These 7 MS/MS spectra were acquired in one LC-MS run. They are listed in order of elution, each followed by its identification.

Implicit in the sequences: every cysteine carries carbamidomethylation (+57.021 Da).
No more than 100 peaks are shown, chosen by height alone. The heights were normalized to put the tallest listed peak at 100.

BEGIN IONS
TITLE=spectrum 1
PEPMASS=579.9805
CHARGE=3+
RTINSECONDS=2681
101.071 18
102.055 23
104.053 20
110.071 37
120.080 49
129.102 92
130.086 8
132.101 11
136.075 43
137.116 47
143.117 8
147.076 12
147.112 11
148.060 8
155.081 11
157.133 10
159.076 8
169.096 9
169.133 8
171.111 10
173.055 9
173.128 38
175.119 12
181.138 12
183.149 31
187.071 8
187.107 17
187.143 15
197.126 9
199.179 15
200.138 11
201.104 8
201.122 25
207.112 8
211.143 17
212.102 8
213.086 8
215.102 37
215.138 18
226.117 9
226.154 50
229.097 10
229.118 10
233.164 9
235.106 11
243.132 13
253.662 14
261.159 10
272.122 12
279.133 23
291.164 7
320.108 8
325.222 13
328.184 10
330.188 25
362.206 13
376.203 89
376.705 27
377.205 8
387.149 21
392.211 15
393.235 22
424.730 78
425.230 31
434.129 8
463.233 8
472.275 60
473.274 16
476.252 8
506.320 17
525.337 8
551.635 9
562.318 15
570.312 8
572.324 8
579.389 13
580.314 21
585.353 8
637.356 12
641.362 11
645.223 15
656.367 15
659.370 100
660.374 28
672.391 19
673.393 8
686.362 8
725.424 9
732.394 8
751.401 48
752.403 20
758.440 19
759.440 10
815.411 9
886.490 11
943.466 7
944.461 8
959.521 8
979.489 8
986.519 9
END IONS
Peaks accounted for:
| m/z | ion |
|---|---|
| 104.053 | Imm-M |
| 110.071 | Imm-H |
| 120.080 | b2-NH3²⁺ |
| 129.102 | y1-H2O |
| 130.086 | y1-NH3 |
| 147.112 | y1 |
| 253.662 | b4²⁺ |
| 291.164 | y3 |
| 330.188 | y7²⁺ |
| 376.203 | b6²⁺ |
| 376.705 | b6²⁺ M+1 |
| 377.205 | b6²⁺ M+2 |
| 392.211 | y4 |
| 393.235 | b3 |
| 424.730 | b7²⁺ |
| 425.230 | b7²⁺ M+1 |
| 506.320 | b4 |
| 562.318 | y6 |
| 637.356 | b5 |
| 641.362 | y7-H2O |
| 659.370 | y7 |
| 660.374 | y7 M+1 |
| 751.401 | b6 |
| 752.403 | b6 M+1 |
| 758.440 | y8 |
| 759.440 | y8 M+1 |
| 979.489 | b8 |
| 986.519 | y10 |
Call: RVHLMNPMVPGLTGSK picked at isotope +1 [0.90]
Mods: none; Chemical formula: C75H129N23O20S2; Intensity explained: 44%

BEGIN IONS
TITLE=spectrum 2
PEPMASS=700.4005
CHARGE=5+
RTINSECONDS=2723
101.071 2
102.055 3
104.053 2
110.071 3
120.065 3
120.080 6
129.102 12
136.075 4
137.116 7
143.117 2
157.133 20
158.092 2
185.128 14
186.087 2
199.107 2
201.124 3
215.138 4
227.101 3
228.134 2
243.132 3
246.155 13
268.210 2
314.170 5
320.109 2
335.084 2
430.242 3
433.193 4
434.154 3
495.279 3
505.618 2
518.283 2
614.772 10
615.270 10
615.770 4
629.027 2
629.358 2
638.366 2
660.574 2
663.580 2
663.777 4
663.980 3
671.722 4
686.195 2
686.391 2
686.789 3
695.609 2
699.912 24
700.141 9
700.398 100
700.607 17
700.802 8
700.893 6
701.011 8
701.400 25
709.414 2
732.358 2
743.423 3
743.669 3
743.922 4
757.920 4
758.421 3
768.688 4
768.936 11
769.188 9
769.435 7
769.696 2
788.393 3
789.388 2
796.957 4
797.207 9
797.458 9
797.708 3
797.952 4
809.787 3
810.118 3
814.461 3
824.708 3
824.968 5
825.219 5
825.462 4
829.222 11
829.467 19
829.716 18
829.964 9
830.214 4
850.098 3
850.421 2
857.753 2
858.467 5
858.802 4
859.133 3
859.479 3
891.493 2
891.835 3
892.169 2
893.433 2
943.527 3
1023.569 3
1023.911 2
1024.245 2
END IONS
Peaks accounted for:
| m/z | ion |
|---|---|
| 102.055 | Imm-E |
| 120.080 | Imm-F |
| 157.133 | a2 |
| 158.092 | y1-NH3 |
| 185.128 | b2 |
| 246.155 | y2 |
| 314.170 | b3 |
| 495.279 | y8²⁺ |
| 505.618 | y13³⁺ |
| 629.027 | y16³⁺ |
| 629.358 | y16³⁺ M+1 |
| 663.580 | y29⁵⁺ |
| 663.777 | y29⁵⁺ M+1 |
| 663.980 | y29⁵⁺ M+2 |
| 671.722 | y17³⁺ |
| 686.195 | y30⁵⁺ |
| 686.391 | y30⁵⁺ M+1 |
| 700.398 | prec⁵⁺ |
| 709.414 | y18³⁺ |
| 743.423 | b14²⁺ |
| 743.922 | b14²⁺ M+1 |
| 757.920 | y13²⁺ |
| 758.421 | y13²⁺ M+1 |
| 858.467 | y22³⁺ |
| 858.802 | y22³⁺ M+1 |
| 859.133 | y22³⁺ M+2 |
| 891.493 | y23³⁺ |
| 891.835 | y23³⁺ M+1 |
| 892.169 | y23³⁺ M+2 |
Call: ALELTGLKVFGNEIKLEKPKGKDSKKERDAR [0.90]
Mods: none; Chemical formula: C154H265N45O47; Intensity explained: 37%

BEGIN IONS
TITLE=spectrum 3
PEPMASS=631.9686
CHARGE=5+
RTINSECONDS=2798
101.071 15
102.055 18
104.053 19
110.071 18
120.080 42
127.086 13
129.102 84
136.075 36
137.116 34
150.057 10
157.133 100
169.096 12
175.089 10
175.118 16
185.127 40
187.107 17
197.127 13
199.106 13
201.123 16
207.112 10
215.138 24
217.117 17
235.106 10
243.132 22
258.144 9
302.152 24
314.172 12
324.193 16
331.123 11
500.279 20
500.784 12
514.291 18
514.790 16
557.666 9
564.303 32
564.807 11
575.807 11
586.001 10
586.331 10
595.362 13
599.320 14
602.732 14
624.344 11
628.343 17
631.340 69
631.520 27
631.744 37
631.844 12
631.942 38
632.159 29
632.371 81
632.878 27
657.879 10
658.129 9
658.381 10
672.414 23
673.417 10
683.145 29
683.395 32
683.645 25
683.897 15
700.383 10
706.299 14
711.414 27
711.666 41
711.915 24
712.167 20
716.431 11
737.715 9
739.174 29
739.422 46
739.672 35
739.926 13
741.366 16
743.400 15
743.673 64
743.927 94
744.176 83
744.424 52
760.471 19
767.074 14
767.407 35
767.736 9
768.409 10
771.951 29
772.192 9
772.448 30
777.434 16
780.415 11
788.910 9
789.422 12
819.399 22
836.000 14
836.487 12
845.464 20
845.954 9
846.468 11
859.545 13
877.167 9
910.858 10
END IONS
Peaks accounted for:
| m/z | ion |
|---|---|
| 102.055 | Imm-E |
| 120.080 | Imm-F |
| 157.133 | a2 |
| 175.118 | y1 |
| 185.127 | b2 |
| 314.172 | b3 |
| 324.193 | y5²⁺ |
| 557.666 | y14³⁺ |
| 595.362 | y15³⁺ |
| 743.400 | b14²⁺ |
| 771.951 | y13²⁺ |
| 772.448 | y13²⁺ M+1 |
| 777.434 | y20³⁺ |
| 836.000 | y14²⁺ |
Call: ALELTGLKVFGNEIKLEKPKGKDSKKER [0.90]
Mods: none; Chemical formula: C141H243N39O42; Intensity explained: 16%

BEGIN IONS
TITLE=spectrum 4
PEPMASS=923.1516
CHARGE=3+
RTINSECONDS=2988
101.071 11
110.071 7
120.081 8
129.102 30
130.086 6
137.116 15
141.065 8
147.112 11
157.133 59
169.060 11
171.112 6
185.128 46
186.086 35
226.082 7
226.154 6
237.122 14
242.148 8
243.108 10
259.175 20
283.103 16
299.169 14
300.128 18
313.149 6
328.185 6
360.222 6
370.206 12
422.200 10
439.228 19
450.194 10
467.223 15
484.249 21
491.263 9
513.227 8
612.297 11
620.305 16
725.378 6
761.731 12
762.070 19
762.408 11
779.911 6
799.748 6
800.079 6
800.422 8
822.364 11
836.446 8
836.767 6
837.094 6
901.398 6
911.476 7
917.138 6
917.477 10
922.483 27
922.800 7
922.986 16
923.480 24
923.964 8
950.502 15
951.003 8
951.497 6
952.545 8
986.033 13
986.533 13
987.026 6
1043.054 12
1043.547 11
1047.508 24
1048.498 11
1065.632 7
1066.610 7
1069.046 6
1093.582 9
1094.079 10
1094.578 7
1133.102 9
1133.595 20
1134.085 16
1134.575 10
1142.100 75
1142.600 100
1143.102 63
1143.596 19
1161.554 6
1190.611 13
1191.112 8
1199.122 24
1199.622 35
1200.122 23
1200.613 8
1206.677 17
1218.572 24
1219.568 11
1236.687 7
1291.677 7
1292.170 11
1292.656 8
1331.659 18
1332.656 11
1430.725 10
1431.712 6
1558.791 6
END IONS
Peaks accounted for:
| m/z | ion |
|---|---|
| 101.071 | Imm-Q |
| 129.102 | y1-H2O |
| 130.086 | y1-NH3 |
| 147.112 | y1 |
| 157.133 | a2 |
| 171.112 | int. LG |
| 185.128 | b2 |
| 186.086 | int. GQ |
| 226.154 | int. PK |
| 242.148 | b3 |
| 243.108 | int. QN |
| 299.169 | int. LGQ |
| 300.128 | int. GQN |
| 313.149 | int. NPT |
| 360.222 | y3 |
| 370.206 | b4 |
| 467.223 | b5-NH3 |
| 484.249 | b5 |
| 491.263 | y4 |
| 513.227 | int. PTNAE |
| 612.297 | int. PTNAEV |
| 620.305 | y5 |
| 779.911 | y14²⁺ |
| 822.364 | y7 |
| 836.446 | y15²⁺ |
| 917.138 | prec-NH3³⁺ |
| 917.477 | prec-NH3³⁺ M+1 |
| 950.502 | y17²⁺ |
| 951.003 | y17²⁺ M+1 |
| 951.497 | y17²⁺ M+2 |
| 986.033 | y18²⁺ |
| 986.533 | y18²⁺ M+1 |
| 987.026 | y18²⁺ M+2 |
| 1043.054 | y19²⁺ |
| 1043.547 | y19²⁺ M+1 |
| 1047.508 | y9 |
| 1093.582 | y20²⁺ |
| 1094.079 | y20²⁺ M+1 |
| 1094.578 | y20²⁺ M+2 |
| 1133.102 | y21-H2O²⁺ |
| 1133.595 | y21-NH3²⁺ |
| 1142.100 | y21²⁺ |
| 1142.600 | y21²⁺ M+1 |
| 1143.102 | y21²⁺ M+2 |
| 1143.596 | y21²⁺ M+3 |
| 1161.554 | y10 |
| 1190.611 | b12-H2O |
| 1199.122 | y22²⁺ |
| 1199.622 | y22²⁺ M+1 |
| 1200.122 | y22²⁺ M+2 |
| 1218.572 | y11 |
| 1219.568 | y11 M+1 |
| 1331.659 | y12 |
| 1332.656 | y12 M+1 |
| 1430.725 | y13 |
Call: ALGQNPTNAEVLKVLGNPKSDEMNVK picked at isotope +1 [0.90]
Mods: none; Chemical formula: C118H200N34O40S; Intensity explained: 68%

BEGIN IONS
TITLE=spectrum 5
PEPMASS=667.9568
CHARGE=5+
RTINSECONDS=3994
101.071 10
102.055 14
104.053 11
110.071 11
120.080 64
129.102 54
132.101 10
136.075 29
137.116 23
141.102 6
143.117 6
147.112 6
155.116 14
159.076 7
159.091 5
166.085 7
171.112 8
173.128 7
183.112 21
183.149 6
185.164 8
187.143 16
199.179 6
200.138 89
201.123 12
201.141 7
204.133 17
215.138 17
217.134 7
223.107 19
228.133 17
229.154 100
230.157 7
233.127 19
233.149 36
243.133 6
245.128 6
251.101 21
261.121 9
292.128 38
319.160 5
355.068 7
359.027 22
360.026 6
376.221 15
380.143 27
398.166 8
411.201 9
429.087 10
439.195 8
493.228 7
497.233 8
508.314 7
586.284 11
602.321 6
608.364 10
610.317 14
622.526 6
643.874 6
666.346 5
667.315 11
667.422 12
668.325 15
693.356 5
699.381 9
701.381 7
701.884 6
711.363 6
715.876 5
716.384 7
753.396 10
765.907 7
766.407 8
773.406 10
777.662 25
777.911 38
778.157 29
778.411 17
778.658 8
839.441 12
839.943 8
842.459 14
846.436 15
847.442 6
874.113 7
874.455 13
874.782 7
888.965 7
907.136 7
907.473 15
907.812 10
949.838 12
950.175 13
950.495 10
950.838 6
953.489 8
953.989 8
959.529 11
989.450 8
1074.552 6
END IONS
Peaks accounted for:
| m/z | ion |
|---|---|
| 101.071 | Imm-Q |
| 102.055 | Imm-E |
| 120.080 | Imm-F |
| 129.102 | y1-H2O |
| 136.075 | Imm-Y |
| 147.112 | y1 |
| 200.138 | a2 |
| 201.141 | a2 M+1 |
| 204.133 | y2 |
| 228.133 | b2 |
| 319.160 | y3 |
| 508.314 | y9²⁺ |
| 586.284 | b10-NH3²⁺ |
| 602.321 | b15³⁺ |
| 643.874 | y12²⁺ |
| 701.381 | y13²⁺ |
| 701.884 | y13²⁺ M+1 |
| 716.384 | y19³⁺ |
| 765.907 | y14²⁺ |
| 766.407 | y14²⁺ M+1 |
| 839.441 | y15²⁺ |
| 839.943 | y15²⁺ M+1 |
| 874.113 | y23³⁺ |
| 874.455 | y23³⁺ M+1 |
| 874.782 | y23³⁺ M+2 |
| 888.965 | y16²⁺ |
| 907.136 | y24³⁺ |
| 907.473 | y24³⁺ M+1 |
| 907.812 | y24³⁺ M+2 |
| 949.838 | y25³⁺ |
| 950.175 | y25³⁺ M+1 |
| 953.489 | y17²⁺ |
| 953.989 | y17²⁺ M+1 |
Call: NLPYKVTQDELKEVFEDAAEIRLVSKDGK picked at isotope +1 [0.85]
Mods: none; Chemical formula: C148H240N38O49; Intensity explained: 36%

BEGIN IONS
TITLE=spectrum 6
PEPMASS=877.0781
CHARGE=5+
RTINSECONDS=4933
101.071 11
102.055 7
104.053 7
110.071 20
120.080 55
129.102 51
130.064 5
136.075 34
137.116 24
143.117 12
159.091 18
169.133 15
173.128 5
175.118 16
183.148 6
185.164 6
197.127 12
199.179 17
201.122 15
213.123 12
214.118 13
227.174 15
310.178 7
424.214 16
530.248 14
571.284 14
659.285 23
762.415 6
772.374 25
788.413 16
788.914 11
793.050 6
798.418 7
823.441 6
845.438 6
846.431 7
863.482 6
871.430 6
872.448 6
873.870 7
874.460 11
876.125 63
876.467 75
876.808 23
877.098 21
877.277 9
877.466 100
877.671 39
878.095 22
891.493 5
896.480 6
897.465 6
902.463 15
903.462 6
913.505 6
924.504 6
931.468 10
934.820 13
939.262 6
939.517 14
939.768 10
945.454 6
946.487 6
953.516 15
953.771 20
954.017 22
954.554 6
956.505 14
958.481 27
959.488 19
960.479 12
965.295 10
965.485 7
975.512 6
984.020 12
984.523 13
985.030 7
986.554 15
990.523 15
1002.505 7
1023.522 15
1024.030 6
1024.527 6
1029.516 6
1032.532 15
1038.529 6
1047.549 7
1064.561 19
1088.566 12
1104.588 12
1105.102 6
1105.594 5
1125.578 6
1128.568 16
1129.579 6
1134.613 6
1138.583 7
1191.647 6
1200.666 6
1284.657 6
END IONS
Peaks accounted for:
| m/z | ion |
|---|---|
| 101.071 | Imm-Q |
| 102.055 | Imm-E |
| 104.053 | Imm-M |
| 110.071 | Imm-H |
| 120.080 | Imm-F |
| 136.075 | Imm-Y |
| 175.118 | y1 |
| 214.118 | int. GVG |
| 310.178 | b3 |
| 424.214 | b4 |
| 530.248 | y4 |
| 571.284 | b5 |
| 659.285 | y5 |
| 772.374 | y6 |
| 788.413 | y14²⁺ |
| 788.914 | y14²⁺ M+1 |
| 871.430 | y7 |
| 902.463 | y16²⁺ |
| 958.481 | y8 |
| 959.488 | y8 M+1 |
| 975.512 | b19-NH3²⁺ |
| 984.020 | b19²⁺ |
| 984.523 | b19²⁺ M+1 |
| 985.030 | b19²⁺ M+2 |
| 990.523 | b27³⁺ |
| 1023.522 | y18²⁺ |
| 1024.030 | y18²⁺ M+1 |
| 1024.527 | y18²⁺ M+2 |
| 1104.588 | b21²⁺ |
| 1128.568 | y10 |
| 1129.579 | y10 M+1 |
| 1191.647 | b12 |
| 1200.666 | y32³⁺ |
| 1284.657 | y12 |
Call: [-17.0265]-QVVNFGPGPAKLPHSVLLEIQKELLDYKGVGISVLEMSHR [0.90]
Mods: cyclisation to pyroglutamate on the N-terminus; Chemical formula: C200H322N52O56S; Intensity explained: 34%

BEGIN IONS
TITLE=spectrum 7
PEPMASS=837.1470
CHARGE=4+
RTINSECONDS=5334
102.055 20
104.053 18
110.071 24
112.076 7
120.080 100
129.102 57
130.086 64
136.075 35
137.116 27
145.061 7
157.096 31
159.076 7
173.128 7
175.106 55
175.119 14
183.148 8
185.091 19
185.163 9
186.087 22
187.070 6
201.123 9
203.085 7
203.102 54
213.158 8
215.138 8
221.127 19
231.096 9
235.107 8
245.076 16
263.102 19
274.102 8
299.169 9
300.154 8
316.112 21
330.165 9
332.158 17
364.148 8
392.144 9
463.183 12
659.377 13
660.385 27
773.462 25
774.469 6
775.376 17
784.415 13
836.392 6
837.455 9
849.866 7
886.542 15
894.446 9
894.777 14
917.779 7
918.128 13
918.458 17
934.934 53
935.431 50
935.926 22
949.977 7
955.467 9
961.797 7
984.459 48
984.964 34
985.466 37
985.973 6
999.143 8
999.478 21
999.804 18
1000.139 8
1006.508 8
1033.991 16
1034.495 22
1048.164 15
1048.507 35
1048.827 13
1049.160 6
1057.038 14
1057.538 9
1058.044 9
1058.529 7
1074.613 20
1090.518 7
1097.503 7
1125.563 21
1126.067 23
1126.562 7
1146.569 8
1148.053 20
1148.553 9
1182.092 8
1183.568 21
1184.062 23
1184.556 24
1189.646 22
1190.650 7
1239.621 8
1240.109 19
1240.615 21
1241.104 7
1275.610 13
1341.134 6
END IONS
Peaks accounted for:
| m/z | ion |
|---|---|
| 102.055 | Imm-E |
| 104.053 | Imm-M |
| 110.071 | Imm-H |
| 120.080 | Imm-F |
| 136.075 | Imm-Y |
| 175.106 | a2 |
| 175.119 | y1 |
| 185.091 | b2-H2O |
| 203.102 | b2 |
| 300.154 | int. ADL |
| 316.112 | int. DEA |
| 330.165 | int. LSE |
| 332.158 | b3-H2O |
| 364.148 | int. TFD |
| 392.144 | int. FDE |
| 659.377 | y11²⁺ |
| 660.385 | y5 |
| 773.462 | y6 |
| 774.469 | y6 M+1 |
| 784.415 | y13²⁺ |
| 886.542 | y7 |
| 917.779 | y24³⁺ |
| 949.977 | y16²⁺ |
| 999.143 | y26³⁺ |
| 999.478 | y26³⁺ M+1 |
| 999.804 | y26³⁺ M+2 |
| 1000.139 | y26³⁺ M+3 |
| 1006.508 | y17²⁺ |
| 1048.164 | y27³⁺ |
| 1048.507 | y18-NH3²⁺ |
| 1057.038 | y18²⁺ |
| 1057.538 | y18²⁺ M+1 |
| 1058.044 | y18²⁺ M+2 |
| 1074.613 | y9 |
| 1125.563 | y19²⁺ |
| 1126.067 | y19²⁺ M+1 |
| 1126.562 | y19²⁺ M+2 |
| 1182.092 | y20²⁺ |
| 1189.646 | y10 |
| 1190.650 | y10 M+1 |
| 1239.621 | y21²⁺ |
Call: TTFDEAMADLHTLSEDSYKDSTLIMQLLR picked at isotope +1 [0.90]
Mods: none; Chemical formula: C144H230N36O51S2; Intensity explained: 44%

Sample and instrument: The specimen is from Homo sapiens. Experimental condition: material: cell lysate; method: SILAC, Q Exactive; silac pair: MCF-10A vs MCF-7. Cleavage enzyme: trypsin. The technique used to fragment the peptides was HCD.